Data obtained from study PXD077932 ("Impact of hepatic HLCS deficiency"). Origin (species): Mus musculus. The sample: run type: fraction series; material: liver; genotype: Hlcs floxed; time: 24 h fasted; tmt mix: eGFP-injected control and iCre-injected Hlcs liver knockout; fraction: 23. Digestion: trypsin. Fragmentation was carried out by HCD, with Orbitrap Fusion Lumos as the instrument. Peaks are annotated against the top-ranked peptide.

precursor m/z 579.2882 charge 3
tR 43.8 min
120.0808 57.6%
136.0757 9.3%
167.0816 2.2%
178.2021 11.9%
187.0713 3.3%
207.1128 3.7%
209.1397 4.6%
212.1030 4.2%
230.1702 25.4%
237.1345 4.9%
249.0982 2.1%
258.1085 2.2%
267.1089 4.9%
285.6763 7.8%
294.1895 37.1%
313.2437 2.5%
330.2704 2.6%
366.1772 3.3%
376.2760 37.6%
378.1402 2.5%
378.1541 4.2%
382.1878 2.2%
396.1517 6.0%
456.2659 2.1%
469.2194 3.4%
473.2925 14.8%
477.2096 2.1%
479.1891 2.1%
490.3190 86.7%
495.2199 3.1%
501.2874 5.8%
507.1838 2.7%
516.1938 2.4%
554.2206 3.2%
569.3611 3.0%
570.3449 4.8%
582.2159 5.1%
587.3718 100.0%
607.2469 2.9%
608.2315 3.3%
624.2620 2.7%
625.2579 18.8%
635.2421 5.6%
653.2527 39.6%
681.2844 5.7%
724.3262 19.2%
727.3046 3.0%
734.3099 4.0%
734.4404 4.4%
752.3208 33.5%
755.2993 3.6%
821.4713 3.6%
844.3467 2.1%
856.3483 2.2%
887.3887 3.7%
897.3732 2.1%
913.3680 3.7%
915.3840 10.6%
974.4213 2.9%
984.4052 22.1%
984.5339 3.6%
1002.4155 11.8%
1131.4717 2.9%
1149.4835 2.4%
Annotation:
y1 +K[+229.1629]	376.2760
y2 +N	490.3190
y3 +P	587.3718
y3^2+	294.1895
y4 +F	734.4404
y5 +S	821.4713
y6 +Y	984.5339
b3 +AGE	258.1085
b5 +EE	516.1938
b6 +H	653.2527
b7 +V	752.3208
b8 +Y	915.3840
b9 +S	1002.4155
b10 +F	1149.4835
y2-NH3	473.2925
y3-H2O	569.3611
y3-NH3	570.3449
y3-NH3^2+	285.6763
b6-H2O	635.2421
b7-H2O	734.3099
b8-H2O	897.3732
b9-H2O	984.4052
b10-H2O	1131.4717
a6	625.2579
a7	724.3262
a8	887.3887
a9	974.4213
internal-GE	187.0713
internal-HV-CO	209.1397
internal-PN	212.1030
internal-HV	237.1345
internal-EH-H2O	249.0982
internal-EH	267.1089
internal-EHV	366.1772
internal-EEH-H2O	378.1402
internal-EEH	396.1517
internal-EEHV	495.2199
F immonium	120.0808
Y immonium	136.0757
intact tag	230.1702
Assignment: AGEEEHVYSFPNK[+229.1629] [confident, 99%]
PTMs: a TMT 6/10/11-plex tag on K13
Calculated mass: 1734.8416 Da
Error: +0.7 ppm
Matched intensity: 88%
Cleavages seen: 9 of 12
From protein: Paxillin (Pxn, Q8VI36)
Protein positions: 111-123
Taxon: Mus musculus